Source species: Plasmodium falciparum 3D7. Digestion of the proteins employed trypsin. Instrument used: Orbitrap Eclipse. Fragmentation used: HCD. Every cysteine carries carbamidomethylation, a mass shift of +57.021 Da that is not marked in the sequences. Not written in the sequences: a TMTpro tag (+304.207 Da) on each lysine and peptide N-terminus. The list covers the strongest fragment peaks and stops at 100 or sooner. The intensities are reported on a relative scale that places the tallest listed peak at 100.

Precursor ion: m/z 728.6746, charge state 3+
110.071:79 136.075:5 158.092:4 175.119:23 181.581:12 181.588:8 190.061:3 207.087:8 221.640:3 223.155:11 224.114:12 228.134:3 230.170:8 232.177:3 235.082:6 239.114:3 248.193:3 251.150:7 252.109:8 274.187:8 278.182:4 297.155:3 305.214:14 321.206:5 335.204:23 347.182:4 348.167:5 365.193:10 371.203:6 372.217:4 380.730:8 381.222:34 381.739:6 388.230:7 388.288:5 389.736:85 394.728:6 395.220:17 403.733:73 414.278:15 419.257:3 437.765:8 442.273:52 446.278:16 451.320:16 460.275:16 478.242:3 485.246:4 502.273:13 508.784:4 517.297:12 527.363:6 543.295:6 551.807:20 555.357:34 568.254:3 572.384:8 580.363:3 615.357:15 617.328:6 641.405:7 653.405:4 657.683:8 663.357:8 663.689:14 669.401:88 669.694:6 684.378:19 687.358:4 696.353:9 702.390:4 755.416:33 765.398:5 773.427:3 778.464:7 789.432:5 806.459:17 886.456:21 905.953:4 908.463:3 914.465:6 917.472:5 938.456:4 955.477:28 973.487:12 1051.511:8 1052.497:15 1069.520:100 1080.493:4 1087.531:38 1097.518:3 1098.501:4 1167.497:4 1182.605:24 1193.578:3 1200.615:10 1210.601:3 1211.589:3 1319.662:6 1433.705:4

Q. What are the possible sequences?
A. HLNHINS[Phospho]MAS[Phospho]LNNVR - 99%

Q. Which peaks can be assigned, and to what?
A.
175.119 → y(1)
274.187 → y(2)
388.230 → y(3)
502.273 → y(4)
615.357 → y(5)
442.273 → b(1)
221.640 → b(1)++
555.357 → b(2)
278.182 → b(2)++
669.401 → b(3)
335.204 → b(3)++
806.459 → b(4)
403.733 → b(4)++
460.275 → b(5)++
517.297 → b(6)++
158.092 → y(1)-NH3
371.203 → y(3)-NH3
485.246 → y(4)-NH3
684.378 → y(6)-H3PO4
755.416 → y(7)-H3PO4
886.456 → y(8)-H3PO4
1167.497 → y(10)-H3PO4
789.432 → b(4)-NH3
394.728 → b(4)-H2O++
395.220 → b(4)-NH3++
508.784 → b(6)-NH3++
551.807 → b(7)-H3PO4++
617.328 → b(8)-H3PO4++
414.278 → a(1)
527.363 → a(2)
641.405 → a(3)
778.464 → a(4)
223.155 → internal-HI-CO
224.114 → internal-NH-CO
228.134 → internal-LN
251.150 → internal-HI
252.109 → internal-NH
365.193 → internal-LNH
110.071 → immonium H
305.214 → whole tag

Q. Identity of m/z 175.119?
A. The identity of the m/z 175.119 peak is y(1): the last residue (R), charge 1+.

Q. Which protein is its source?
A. Filament assembling protein, putative (PF3D7_0803200, Q8IAN2), residues 398 to 412.

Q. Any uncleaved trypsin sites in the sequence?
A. There are none.